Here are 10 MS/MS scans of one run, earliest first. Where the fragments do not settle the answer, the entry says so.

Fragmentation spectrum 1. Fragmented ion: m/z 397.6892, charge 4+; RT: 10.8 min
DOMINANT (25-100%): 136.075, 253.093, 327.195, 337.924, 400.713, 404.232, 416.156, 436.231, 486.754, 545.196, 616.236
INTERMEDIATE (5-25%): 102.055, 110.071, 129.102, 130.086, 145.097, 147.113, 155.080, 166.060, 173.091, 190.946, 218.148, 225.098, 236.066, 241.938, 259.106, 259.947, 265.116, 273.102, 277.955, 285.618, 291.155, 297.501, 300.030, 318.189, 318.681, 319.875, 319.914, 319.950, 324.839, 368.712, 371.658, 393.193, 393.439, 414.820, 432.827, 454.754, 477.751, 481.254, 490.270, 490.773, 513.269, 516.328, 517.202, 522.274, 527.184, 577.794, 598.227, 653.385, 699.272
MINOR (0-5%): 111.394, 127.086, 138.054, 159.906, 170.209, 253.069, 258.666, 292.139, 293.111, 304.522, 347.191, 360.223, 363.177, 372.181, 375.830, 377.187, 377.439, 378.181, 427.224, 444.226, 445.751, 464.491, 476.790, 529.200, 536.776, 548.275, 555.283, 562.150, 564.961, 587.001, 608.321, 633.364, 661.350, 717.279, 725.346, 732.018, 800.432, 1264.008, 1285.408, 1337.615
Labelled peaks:
147.113  y1
218.148  y2
145.097  y3(2+)
360.223  y4
516.328  y5
258.666  y5(2+)
653.385  y6
327.195  y6(2+)
400.713  y7(2+)
436.231  y8(2+)
291.155  y8(3+)
486.754  y9(2+)
324.839  y9(3+)
522.274  y10(2+)
253.093  b2
416.156  b3
545.196  b4
273.102  b4(2+)
616.236  b5
717.279  b6
129.102  y1-18
130.086  y1-17
318.681  y6-17(2+)
368.712  y7-64(2+)
404.232  y8-64(2+)
454.754  y9-64(2+)
477.751  y9-18(2+)
513.269  y10-18(2+)
577.794  y11-18(2+)
527.184  b4-18
598.227  b5-18
699.272  b6-18
225.098  a2
517.202  a4
155.080  int. AT-18
173.091  int. AT
265.116  int. YE-28
293.111  int. YE
102.055  imm E
110.071  imm H
136.075  imm Y
Possible sequences:
1. DHYEATAM(+15.99)HRAAAK (0.99)
Monoisotopic mass: 1586.7260 Da
Protein: 26S proteasome non-ATPase regulatory subunit 10 (PSMD10, O75832)
Species: Homo sapiens
Precursor neutral mass: 1586.728 Da

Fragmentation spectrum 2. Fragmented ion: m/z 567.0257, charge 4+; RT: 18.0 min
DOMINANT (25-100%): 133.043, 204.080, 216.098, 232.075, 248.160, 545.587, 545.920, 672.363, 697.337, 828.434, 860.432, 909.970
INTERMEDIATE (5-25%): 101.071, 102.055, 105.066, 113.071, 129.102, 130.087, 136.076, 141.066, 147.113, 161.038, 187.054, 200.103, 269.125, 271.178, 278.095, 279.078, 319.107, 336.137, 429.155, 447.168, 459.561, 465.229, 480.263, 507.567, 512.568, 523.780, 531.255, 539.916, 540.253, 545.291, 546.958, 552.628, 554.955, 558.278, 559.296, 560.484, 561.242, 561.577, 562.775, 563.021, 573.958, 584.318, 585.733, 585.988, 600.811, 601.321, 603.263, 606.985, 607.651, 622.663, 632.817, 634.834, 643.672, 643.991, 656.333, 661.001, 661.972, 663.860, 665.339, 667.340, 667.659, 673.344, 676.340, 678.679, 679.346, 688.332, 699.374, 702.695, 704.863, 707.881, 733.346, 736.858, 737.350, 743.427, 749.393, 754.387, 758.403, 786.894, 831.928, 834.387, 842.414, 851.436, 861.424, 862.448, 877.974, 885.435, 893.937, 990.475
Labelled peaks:
147.113  y1
248.160  y2
672.363  y11(2+)
707.881  y12(2+)
758.403  y13(2+)
831.928  y14(2+)
554.955  y14(3+)
860.432  y15(2+)
573.958  y15(3+)
909.970  y16(2+)
606.985  y16(3+)
678.679  y18(3+)
232.075  b2
319.107  b3
447.168  b4
603.263  b6
129.102  y1-18
130.087  y1-17
699.374  y12-17(2+)
749.393  y13-18(2+)
828.434  y15-64(2+)
851.436  y15-18(2+)
877.974  y16-64(2+)
429.155  b4-18
861.424  b16-18(2+)
133.043  a1
204.080  a2
562.775  precursor-17(4+)
101.071  imm Q
136.076  imm Y
563.021  precursor-17(4+) 13C
Possible sequences:
1. C(+57.02)ASQVGM(+15.99)TAPGTRRHIYDTK (0.99)
Monoisotopic mass: 2264.0790 Da
Protein: Calponin-2 (CNN2, Q99439)
Species: Homo sapiens
Precursor neutral mass: 2264.074 Da

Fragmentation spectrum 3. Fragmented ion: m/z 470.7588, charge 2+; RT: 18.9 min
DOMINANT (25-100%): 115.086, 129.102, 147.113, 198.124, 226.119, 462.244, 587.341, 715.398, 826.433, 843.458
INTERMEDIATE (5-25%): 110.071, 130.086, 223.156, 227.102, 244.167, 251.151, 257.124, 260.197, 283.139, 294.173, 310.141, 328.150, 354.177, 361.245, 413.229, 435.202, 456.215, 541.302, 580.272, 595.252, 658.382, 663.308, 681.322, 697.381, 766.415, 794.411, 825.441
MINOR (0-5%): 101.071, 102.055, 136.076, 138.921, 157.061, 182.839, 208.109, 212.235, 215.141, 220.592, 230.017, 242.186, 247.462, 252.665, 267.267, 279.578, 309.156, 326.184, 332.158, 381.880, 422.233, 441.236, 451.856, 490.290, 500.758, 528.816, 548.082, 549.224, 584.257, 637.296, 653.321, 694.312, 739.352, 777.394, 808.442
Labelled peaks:
147.113  y1
260.197  y2
361.245  y3
490.290  y4
587.341  y5
294.173  y5(2+)
658.382  y6
715.398  y7
843.458  y8
422.233  y8(2+)
226.119  b2
283.139  b3
354.177  b4
580.272  b6
681.322  b7
794.411  b8
129.102  y1-18
130.086  y1-17
242.186  y2-18
697.381  y7-18
825.441  y8-18
826.433  y8-17
413.229  y8-18(2+)
208.109  b2-18
663.308  b7-18
198.124  a2
326.184  a4
653.321  a7
766.415  a8
462.244  precursor-17(2+)
215.141  int. TL
227.102  int. PE
257.124  int. QGA
310.141  int. PET-18
328.150  int. PET
441.236  int. PETL
101.071  imm Q
102.055  imm E
Possible sequences:
1. PQGAPETLK (0.99)
Monoisotopic mass: 939.5025 Da
Protein: Vascular endothelial zinc finger 1 (VEZF1, Q14119)
Species: Homo sapiens
Precursor neutral mass: 939.503 Da

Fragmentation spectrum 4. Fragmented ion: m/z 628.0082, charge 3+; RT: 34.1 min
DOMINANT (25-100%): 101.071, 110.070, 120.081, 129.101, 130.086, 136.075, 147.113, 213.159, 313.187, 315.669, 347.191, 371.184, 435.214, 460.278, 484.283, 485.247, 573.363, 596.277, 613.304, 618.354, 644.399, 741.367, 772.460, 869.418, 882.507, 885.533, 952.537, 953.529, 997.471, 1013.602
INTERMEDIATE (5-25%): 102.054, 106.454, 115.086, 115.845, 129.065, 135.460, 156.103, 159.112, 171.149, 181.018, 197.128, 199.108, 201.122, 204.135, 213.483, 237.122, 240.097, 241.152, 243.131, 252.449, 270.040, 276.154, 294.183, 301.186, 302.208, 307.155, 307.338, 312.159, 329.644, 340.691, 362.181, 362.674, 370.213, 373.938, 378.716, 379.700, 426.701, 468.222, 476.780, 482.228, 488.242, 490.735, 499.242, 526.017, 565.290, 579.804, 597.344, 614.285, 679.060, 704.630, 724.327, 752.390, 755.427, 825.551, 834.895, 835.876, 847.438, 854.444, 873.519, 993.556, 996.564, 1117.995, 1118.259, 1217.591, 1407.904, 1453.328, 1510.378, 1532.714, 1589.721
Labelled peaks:
147.113  y1
276.154  y2
347.191  y3
460.278  y4
573.363  y5
644.399  y6
772.460  y7
885.533  y8
1013.602  y9
485.247  b4
243.131  b4(2+)
613.304  b5
307.155  b5(2+)
741.367  b6
371.184  b6(2+)
869.418  b7
435.214  b7(2+)
997.471  b8
499.242  b8(2+)
129.101  y1-18
130.086  y1-17
755.427  y7-17
996.564  y9-17
468.222  b4-17
596.277  b5-17
724.327  b6-17
362.181  b6-18(2+)
362.674  b6-17(2+)
426.701  b7-17(2+)
490.735  b8-17(2+)
101.071  a1
313.187  int. LQA
102.054  imm E
Possible sequences:
1. QREAQQQQLQALIAEK (0.99)
Monoisotopic mass: 1881.0068 Da
Protein: Intraflagellar transport protein 20 homolog (IFT20, Q8IY31)
Species: Homo sapiens
Precursor neutral mass: 1881.003 Da

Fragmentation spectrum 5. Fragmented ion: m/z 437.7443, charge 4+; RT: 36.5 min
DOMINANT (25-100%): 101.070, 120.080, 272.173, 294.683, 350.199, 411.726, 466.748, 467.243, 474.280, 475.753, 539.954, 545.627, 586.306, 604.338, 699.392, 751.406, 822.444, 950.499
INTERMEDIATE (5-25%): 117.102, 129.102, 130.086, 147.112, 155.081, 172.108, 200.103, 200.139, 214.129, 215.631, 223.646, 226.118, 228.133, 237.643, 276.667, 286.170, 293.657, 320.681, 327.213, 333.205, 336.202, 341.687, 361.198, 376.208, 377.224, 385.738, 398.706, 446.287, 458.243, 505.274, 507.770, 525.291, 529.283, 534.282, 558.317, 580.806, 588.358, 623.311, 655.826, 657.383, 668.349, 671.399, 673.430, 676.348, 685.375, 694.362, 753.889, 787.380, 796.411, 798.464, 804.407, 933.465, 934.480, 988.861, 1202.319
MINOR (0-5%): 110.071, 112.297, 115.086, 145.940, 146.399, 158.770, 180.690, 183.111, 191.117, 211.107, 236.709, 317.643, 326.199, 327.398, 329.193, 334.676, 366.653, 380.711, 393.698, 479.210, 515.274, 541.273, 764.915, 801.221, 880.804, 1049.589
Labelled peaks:
147.112  y1
505.274  y4
604.338  y5
751.406  y6
376.208  y6(2+)
822.444  y7
411.726  y7(2+)
950.499  y8
475.753  y8(2+)
525.291  y9(2+)
545.627  y14(3+)
327.213  b3
474.280  b4
237.643  b4(2+)
286.170  b5(2+)
699.392  b6
350.199  b6(2+)
798.464  b7
129.102  y1-18
130.086  y1-17
933.465  y8-17
466.748  y8-18(2+)
467.243  y8-17(2+)
580.806  y10-17(2+)
341.687  b6-17(2+)
446.287  a4
671.399  a6
172.108  int. QA-28
200.103  int. QA
200.139  int. QV-28
214.129  int. GR
226.118  int. PQ
228.133  int. QV
361.198  int. GRF
529.283  int. RFPQ
101.070  imm Q
120.080  imm F
Possible sequences:
1. LGRFPQVQAFVRSDK (0.99)
Monoisotopic mass: 1746.9529 Da
Protein: Selenoprotein F (SELENOF, O60613)
Species: Homo sapiens
Precursor neutral mass: 1746.948 Da

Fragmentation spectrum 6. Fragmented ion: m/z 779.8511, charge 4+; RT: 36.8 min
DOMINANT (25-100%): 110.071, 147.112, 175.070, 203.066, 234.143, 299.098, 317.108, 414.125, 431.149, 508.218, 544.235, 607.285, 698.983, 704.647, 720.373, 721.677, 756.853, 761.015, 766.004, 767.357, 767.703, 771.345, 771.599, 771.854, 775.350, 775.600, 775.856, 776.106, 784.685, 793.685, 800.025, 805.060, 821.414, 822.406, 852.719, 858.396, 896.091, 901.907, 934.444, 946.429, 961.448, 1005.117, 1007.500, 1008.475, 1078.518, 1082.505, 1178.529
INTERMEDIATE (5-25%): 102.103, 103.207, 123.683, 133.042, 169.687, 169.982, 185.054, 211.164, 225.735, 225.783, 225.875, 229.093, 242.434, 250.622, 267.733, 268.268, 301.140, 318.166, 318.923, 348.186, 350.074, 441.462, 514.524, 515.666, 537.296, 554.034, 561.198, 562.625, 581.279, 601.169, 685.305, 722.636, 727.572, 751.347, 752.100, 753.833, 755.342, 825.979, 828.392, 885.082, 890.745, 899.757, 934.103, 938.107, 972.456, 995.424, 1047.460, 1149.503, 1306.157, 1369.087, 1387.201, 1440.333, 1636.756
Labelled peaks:
147.112  y1
234.143  y2
348.186  y3
508.218  y4
607.285  y5
720.373  y6
821.414  y7
1178.529  y11
751.347  y14(2+)
1008.475  y18(2+)
721.677  y19(3+)
767.357  y20(3+)
805.060  y21(3+)
858.396  y22(3+)
896.091  y23(3+)
934.103  y24(3+)
203.066  b2
317.108  b3
431.149  b4
544.235  b5
766.004  b20(3+)
685.305  y13-17(2+)
185.054  b2-18
299.098  b3-18
414.125  b4-17
1047.460  b18-17(2+)
175.070  a2
775.350  precursor-18(4+)
775.600  precursor-17(4+)
229.093  int. NN
110.071  imm H
133.042  imm C(cam)
775.856  precursor-17(4+) 13C
776.106  precursor-17(4+) 13C2
934.444  y24(3+) 13C
Possible sequences:
1. DSNNLC(+57.02)LHFNPRFN(+0.98)AHGDANTIVC(+57.02)NSK (0.60)
2. DSNNLC(+57.02)LHFN(+0.98)PRFNAHGDANTIVC(+57.02)NSK (0.30)
3. DSNNLC(+57.02)LHFNPRFNAHGDAN(+0.98)TIVC(+57.02)NSK (0.05)
Protein: Galectin-1 (LGALS1, P09382)
Species: Homo sapiens
Precursor neutral mass: 3115.375 Da

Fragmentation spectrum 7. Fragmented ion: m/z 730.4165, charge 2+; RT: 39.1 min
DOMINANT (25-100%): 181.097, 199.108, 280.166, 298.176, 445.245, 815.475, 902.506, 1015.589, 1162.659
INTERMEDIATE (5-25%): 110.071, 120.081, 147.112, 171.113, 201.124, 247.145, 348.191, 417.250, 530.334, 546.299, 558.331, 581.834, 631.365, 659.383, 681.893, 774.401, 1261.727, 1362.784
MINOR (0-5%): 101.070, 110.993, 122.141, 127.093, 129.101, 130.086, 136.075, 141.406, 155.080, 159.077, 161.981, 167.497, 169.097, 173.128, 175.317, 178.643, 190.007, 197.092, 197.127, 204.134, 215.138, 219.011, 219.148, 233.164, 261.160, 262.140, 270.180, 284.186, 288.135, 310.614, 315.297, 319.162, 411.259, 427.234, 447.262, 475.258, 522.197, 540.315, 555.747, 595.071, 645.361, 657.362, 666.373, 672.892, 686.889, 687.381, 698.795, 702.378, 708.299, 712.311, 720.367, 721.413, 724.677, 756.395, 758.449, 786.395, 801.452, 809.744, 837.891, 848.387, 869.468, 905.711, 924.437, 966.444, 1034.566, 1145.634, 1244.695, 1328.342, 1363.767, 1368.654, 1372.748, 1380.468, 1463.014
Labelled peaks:
147.112  y1
262.140  y2
319.162  y3
475.258  y4
546.299  y5
659.383  y6
758.449  y7
815.475  y8
902.506  y9
1015.589  y10
1162.659  y11
581.834  y11(2+)
1261.727  y12
631.365  y12(2+)
1362.784  y13
681.893  y13(2+)
199.108  b2
298.176  b3
445.245  b4
558.331  b5
645.361  b6
702.378  b7
801.452  b8
657.362  b13(2+)
129.101  y1-18
130.086  y1-17
1145.634  y11-17
1244.695  y12-17
672.892  y13-18(2+)
181.097  b2-18
280.166  b3-18
427.234  b4-18
540.315  b5-18
171.113  a2
270.180  a3
417.250  a4
530.334  a5
721.413  precursor-18(2+)
173.128  int. TV-28
201.124  int. TV
219.148  int. VF-28
233.164  int. FI-28
247.145  int. VF
261.160  int. FI
348.191  int. TVF
447.262  int. VFIS
120.081  imm F
Possible sequences:
1. PTVFISGVIARGDK (0.99)
Monoisotopic mass: 1458.8195 Da
Protein: Death-associated protein 1 (DAP, P51397)
Species: Homo sapiens
Precursor neutral mass: 1458.818 Da

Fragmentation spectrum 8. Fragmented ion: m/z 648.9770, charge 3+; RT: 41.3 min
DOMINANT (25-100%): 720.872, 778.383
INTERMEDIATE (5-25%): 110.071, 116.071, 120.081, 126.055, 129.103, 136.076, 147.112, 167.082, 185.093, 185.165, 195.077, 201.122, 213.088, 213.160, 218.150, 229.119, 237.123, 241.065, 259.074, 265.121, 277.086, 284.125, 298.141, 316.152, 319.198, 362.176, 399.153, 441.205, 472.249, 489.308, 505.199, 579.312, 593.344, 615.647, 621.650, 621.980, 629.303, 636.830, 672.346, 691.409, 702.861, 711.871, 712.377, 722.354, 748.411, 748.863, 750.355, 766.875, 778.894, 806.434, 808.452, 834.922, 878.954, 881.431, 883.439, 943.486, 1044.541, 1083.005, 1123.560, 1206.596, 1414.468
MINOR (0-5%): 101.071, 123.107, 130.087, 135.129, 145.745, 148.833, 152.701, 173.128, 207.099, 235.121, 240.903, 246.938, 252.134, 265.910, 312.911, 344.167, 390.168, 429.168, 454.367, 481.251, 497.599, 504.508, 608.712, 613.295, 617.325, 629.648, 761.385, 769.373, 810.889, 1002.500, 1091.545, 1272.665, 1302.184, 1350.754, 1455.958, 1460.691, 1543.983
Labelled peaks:
147.112  y1
218.150  y2
319.198  y3
489.308  y5
691.409  y7
806.434  y8
943.486  y9
472.249  y9(2+)
1044.541  y10
579.312  y11(2+)
1272.665  y12
636.830  y12(2+)
672.346  y13(2+)
720.872  y14(2+)
778.383  y15(2+)
834.922  y16(2+)
277.086  b2
390.168  b3
505.199  b4
129.103  y1-18
130.087  y1-17
201.122  y2-17
711.871  y14-18(2+)
769.373  y15-18(2+)
213.088  b2-64
259.074  b2-18
362.176  a3
229.119  int. LD
284.125  int. DPA
298.141  int. SLD-18
316.152  int. SLD
399.153  int. DPAD
110.071  imm H
Possible sequences:
1. (+42.01)-M(+15.99)SLDPADLTHDTTGLTAK (0.99)
Monoisotopic mass: 1943.9146 Da
Protein: Neudesin (NENF, Q9UMX5)
Species: Homo sapiens
Precursor neutral mass: 1943.909 Da

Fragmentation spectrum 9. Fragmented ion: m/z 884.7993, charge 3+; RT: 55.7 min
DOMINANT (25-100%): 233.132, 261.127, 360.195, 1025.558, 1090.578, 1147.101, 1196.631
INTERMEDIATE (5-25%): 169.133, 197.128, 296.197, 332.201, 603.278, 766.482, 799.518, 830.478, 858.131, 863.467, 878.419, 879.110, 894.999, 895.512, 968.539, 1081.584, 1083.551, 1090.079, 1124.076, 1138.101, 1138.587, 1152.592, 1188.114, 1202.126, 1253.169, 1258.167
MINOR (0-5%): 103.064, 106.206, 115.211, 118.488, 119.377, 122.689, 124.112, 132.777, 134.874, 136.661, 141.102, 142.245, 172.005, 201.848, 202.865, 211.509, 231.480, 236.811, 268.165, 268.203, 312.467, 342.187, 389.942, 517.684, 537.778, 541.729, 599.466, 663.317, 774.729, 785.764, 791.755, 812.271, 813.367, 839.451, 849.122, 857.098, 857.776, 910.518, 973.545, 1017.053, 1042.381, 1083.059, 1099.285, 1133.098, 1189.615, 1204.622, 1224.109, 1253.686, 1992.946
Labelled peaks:
799.518  y7
830.478  y14(2+)
894.999  y15(2+)
968.539  y16(2+)
1025.558  y17(2+)
1090.079  y18(2+)
1147.101  y19(2+)
1196.631  y20(2+)
1253.169  y21(2+)
261.127  b2
360.195  b3
603.278  b5
1017.053  y17-17(2+)
1081.584  y18-17(2+)
1138.101  y19-18(2+)
1138.587  y19-17(2+)
1188.114  y20-17(2+)
197.128  b2-64
296.197  b3-64
342.187  b3-18
233.132  a2
332.201  a3
863.467  precursor-64(3+)
879.110  precursor-17(3+)
1090.578  y18(2+) 13C
Possible sequences:
1. M(+15.99)LVNENFEEYLRALDVNVALRK (0.90)
Monoisotopic mass: 2651.3741 Da
Protein: Retinol-binding protein 1 (RBP1, P09455)
Species: Homo sapiens
Precursor neutral mass: 2651.376 Da

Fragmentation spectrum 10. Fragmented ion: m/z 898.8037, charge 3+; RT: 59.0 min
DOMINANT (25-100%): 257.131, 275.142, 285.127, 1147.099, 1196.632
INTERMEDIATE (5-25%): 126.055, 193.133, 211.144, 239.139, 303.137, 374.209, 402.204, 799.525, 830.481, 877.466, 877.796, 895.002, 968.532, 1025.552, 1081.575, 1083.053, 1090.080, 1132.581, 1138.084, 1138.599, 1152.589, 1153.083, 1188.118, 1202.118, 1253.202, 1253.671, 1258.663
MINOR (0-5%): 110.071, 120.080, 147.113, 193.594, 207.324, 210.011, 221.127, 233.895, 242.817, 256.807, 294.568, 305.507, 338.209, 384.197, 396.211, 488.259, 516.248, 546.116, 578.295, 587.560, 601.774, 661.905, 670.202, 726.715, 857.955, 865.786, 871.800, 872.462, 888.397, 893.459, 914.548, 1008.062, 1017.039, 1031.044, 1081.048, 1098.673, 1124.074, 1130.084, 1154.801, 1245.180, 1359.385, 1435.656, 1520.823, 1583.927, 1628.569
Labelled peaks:
147.113  y1
914.548  y8
1098.673  y10
830.481  y14(2+)
895.002  y15(2+)
968.532  y16(2+)
1025.552  y17(2+)
1090.080  y18(2+)
1147.099  y19(2+)
1196.632  y20(2+)
303.137  b2
402.204  b3
516.248  b4
1017.039  y17-17(2+)
1081.575  y18-17(2+)
1138.084  y19-18(2+)
1188.118  y20-17(2+)
239.139  b2-64
285.127  b2-18
338.209  b3-64
384.197  b3-18
888.397  b7-18
275.142  a2
374.209  a3
877.466  precursor-64(3+)
120.080  imm F
877.796  precursor-64(3+) 13C
Possible sequences:
1. (+42.01)-M(+15.99)LVNENFEEYLRALDVNVALRK (0.99)
Monoisotopic mass: 2693.3847 Da
Protein: Retinol-binding protein 1 (RBP1, P09455)
Species: Homo sapiens
Precursor neutral mass: 2693.389 Da

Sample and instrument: The specimen is from Homo sapiens. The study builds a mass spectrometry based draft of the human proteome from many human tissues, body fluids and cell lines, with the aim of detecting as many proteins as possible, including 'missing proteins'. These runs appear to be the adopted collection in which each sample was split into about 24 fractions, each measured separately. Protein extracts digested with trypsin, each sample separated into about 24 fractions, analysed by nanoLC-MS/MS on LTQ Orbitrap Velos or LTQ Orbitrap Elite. The enzyme used for digestion was trypsin. Fragmentation method: HCD.